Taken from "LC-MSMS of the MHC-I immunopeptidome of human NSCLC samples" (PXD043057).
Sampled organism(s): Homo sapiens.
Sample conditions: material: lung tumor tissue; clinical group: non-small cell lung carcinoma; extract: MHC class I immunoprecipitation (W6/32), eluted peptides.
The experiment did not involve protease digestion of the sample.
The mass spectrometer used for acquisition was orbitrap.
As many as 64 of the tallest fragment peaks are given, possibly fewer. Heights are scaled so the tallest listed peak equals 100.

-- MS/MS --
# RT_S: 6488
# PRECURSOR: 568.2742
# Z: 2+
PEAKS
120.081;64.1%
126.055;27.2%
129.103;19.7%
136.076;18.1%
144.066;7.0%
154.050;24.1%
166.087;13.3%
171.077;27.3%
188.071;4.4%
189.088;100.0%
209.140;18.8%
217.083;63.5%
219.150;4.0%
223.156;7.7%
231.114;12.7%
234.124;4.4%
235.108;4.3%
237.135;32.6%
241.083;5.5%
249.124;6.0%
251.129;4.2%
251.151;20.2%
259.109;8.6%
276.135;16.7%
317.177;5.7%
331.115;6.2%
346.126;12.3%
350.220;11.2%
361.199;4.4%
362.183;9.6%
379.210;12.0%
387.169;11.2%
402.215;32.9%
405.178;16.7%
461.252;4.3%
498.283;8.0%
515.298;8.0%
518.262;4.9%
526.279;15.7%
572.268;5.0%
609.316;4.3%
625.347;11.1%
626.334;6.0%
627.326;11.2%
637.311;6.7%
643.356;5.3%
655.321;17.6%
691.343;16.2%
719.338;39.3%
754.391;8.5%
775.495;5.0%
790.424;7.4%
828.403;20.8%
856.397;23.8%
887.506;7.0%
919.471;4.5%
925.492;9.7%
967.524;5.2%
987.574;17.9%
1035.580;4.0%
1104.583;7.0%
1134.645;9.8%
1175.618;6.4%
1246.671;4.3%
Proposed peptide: SEEFQIHVF
Match probability: 99%
Alternative assignments: none in contention
Mods: none
Calculated monoisotopic mass: 1134.5346 Da
Mass error: -0.6 ppm
Intensity explained: 41%
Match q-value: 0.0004
Protein: Rab GTPase-activating protein 1-like (RABGAP1L, Q5R372)
Protein positions: 224-232
Neutral mass: 1134.534 Da
Order taken from the database: S1-E2, H7-V8
Ion assignments: y1 (166.087), y3 (402.215), y4 (515.298), y5 (643.356), y6 (790.424), y7 (919.471), b2 (217.083), b3 (346.126), y5-NH3 (626.334), a2 (189.088), internal IHV (350.220), internal QIH (379.210), internal EFQ-H2O (387.169), internal EFQ (405.178), internal EFQI (518.262), internal FQIH (526.279), imm(F) (120.081)